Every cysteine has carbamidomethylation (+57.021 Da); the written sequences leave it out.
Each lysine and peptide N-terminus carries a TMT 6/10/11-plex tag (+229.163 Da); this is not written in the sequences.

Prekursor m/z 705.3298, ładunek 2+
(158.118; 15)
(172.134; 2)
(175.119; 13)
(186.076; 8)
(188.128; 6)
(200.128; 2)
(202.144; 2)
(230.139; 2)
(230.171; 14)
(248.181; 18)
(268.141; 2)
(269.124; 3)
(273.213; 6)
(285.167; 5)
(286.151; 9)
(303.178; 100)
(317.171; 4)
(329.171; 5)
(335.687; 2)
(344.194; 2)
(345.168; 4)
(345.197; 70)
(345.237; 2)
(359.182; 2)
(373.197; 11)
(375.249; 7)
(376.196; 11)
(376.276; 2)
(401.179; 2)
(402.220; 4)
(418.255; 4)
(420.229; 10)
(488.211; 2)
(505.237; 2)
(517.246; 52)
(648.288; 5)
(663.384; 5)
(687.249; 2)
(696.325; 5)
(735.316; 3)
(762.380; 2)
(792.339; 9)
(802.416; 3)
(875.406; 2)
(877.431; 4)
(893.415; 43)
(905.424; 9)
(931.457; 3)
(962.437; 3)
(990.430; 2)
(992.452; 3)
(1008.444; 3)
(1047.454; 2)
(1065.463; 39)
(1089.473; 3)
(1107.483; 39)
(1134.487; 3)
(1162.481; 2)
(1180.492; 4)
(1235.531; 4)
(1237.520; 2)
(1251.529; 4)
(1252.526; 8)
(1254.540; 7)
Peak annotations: 175.119 -> y1 +R | 303.178 -> y2 +Q | 505.237 -> y4 +SD | 762.380 -> y7 +SGI | 893.415 -> y8 +M | 1008.444 -> y9 +N[Deamidated] | 1065.463 -> y10 +G | 345.197 -> b1 +N[Deamidated] | 402.220 -> b2 +G | 517.246 -> b3 +N[Deamidated] | 648.288 -> b4 +M | 735.316 -> b5 +S | 792.339 -> b6 +G | 905.424 -> b7 +I | 992.452 -> b8 +S | 1107.483 -> b9 +D | 1235.531 -> b10 +Q | 285.167 -> y2-H2O | 286.151 -> y2-NH3 | 401.179 -> y3-NH3 | 488.211 -> y4-NH3 | 329.171 -> y6-H2O²⁺ | 875.406 -> y8-H2O | 990.430 -> y9-H2O | 1047.454 -> y10-H2O | 1089.473 -> b9-H2O | 877.431 -> a7 | 696.325 -> precursor-H2O²⁺ | 230.171 -> tag ion
Candidate: N[Deamidated]GN[Deamidated]MSGISDQR (99%)
Mods: deamidation on N1 and deamidation on N3; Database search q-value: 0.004; Protein: Heparin cofactor 2 (Serpind1, P49182); Residues: 400-410; Neutral mass: 1408.645 Da; Order not shown by the fragments: none

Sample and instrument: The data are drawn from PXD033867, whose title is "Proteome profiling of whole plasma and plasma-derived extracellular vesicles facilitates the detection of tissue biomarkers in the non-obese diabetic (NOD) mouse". The sample is from Mus musculus. Conditions of this sample: strain: NOD; fraction: HiRIEF fraction 01. Digestion enzyme: trypsin. Setup: Q Exactive HF, HCD.